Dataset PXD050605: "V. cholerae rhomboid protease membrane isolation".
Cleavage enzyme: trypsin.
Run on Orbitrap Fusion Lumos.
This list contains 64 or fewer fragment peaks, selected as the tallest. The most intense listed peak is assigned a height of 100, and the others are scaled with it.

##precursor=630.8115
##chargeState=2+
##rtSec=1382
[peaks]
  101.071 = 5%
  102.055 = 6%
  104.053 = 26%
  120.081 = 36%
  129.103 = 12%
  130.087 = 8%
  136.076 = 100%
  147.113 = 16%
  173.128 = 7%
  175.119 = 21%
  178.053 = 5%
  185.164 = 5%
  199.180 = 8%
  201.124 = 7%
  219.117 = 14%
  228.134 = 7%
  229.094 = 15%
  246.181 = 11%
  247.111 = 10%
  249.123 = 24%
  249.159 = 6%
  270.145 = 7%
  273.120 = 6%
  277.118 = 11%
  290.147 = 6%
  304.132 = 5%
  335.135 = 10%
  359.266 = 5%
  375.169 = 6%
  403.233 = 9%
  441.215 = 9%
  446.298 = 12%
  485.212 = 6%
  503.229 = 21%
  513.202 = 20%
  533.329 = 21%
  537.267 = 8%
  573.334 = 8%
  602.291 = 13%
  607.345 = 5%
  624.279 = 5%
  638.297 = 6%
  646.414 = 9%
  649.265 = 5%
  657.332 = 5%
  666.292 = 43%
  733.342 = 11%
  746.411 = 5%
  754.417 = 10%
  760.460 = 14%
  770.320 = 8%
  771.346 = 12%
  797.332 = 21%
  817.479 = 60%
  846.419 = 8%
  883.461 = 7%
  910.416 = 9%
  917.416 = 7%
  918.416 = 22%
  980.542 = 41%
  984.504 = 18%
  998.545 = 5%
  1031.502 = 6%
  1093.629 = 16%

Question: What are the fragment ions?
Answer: y1 +K (147.11), y5 (607.35), y6 +F (754.42), y7 +E (883.46), y8 +T (984.50), b2 +FE (277.12), y1-H2O (129.10), y1-NH3 (130.09), a2 (249.12), Imm-E (102.06), Imm-F (120.08)

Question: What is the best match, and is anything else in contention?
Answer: {"FETEFAEFLK": "99%"}
Further peaks fit a co-eluting peptide: M[Oxidation]VGAQYMLYGNLSSIVK, 3+, precursor 630.66. Ions: y2 (246.18), b2 (247.11), b3 (304.13), y3 (359.27), b4 (375.17), y4 (446.30), b5 (503.23), y5 (533.33), y6 (646.41), b6 (666.29), y7 (760.46), b7 (797.33), y8 (817.48), b8 (910.42), y9 (980.54), y10 (1093.63)